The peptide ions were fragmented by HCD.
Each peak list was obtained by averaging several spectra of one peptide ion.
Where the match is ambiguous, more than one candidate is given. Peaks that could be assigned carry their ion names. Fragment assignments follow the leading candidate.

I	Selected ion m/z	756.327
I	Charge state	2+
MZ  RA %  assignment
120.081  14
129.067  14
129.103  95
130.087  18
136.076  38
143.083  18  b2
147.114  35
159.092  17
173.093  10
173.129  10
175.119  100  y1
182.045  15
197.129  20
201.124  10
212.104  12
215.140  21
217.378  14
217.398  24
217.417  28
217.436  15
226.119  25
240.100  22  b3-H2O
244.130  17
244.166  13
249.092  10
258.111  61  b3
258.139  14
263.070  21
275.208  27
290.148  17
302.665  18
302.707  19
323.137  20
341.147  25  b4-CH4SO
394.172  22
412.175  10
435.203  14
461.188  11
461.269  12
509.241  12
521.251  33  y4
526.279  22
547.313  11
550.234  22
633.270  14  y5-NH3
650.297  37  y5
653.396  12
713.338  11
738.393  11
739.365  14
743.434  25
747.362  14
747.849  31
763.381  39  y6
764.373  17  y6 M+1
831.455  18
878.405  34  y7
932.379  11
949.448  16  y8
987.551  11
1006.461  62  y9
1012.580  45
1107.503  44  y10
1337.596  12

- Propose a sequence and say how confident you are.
  AADM(ox)TGADIEAMT(carb)R 0.99

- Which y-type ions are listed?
  y1, y4, y5, y6, y7, y8, y9 and y10.